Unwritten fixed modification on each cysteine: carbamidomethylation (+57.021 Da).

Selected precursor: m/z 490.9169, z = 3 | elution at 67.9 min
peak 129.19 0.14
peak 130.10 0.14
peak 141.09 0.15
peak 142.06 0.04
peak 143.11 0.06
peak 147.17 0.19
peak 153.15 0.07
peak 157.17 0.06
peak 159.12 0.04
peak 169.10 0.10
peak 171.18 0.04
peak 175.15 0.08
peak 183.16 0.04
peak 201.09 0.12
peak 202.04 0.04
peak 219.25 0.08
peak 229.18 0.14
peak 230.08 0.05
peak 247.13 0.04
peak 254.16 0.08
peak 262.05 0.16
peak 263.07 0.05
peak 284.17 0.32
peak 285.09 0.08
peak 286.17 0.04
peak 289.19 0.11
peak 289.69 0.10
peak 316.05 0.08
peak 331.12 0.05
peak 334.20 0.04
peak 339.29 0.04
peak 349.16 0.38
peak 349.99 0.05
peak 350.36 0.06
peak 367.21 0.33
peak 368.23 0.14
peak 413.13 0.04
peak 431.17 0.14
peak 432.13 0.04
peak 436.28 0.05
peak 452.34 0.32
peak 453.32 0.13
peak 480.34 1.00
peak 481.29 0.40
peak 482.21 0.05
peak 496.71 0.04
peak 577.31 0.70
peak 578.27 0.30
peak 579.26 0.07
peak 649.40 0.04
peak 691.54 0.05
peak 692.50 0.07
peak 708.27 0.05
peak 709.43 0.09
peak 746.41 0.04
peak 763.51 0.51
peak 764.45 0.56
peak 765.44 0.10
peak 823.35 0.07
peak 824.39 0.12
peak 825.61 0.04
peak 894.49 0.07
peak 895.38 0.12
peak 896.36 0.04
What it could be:
  RPLLPADMPMSDK [0.99]
Elemental formula: C63H107N17O19S2; Intensity explained: 55%; Cleavages seen: 9 of 12; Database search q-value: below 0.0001; Source protein: phosphoenolpyruvate carboxylase (AB1Y20_013305, A0AB34IN59); Residues: 497-509; Neutral mass: 1469.729 Da
Peak labels: 129.19: a1 or y1-H2O; 147.17: y1; 254.16: b2; 262.05: y2; 289.19: b5²⁺ or y5²⁺; 339.29: a3; 349.16: y3; 367.21: b3; 452.34: a4; 480.34: b4; 481.29: b4+i; 577.31: y5; 578.27: y5+i; 708.27: y6; 746.41: b7-NH3; 763.51: b7; 823.35: y7; 894.49: b8

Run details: Organism of origin: Prymnesium parvum. The sample: strain: 12B1; material: lyophilized cell pellet; extract: tryptic peptides (urea/SDS lysate). Protease: trypsin. Instrument used: Orbitrap Fusion. Fragmentation used: HCD. Fragment tolerance: 0.5 m/z.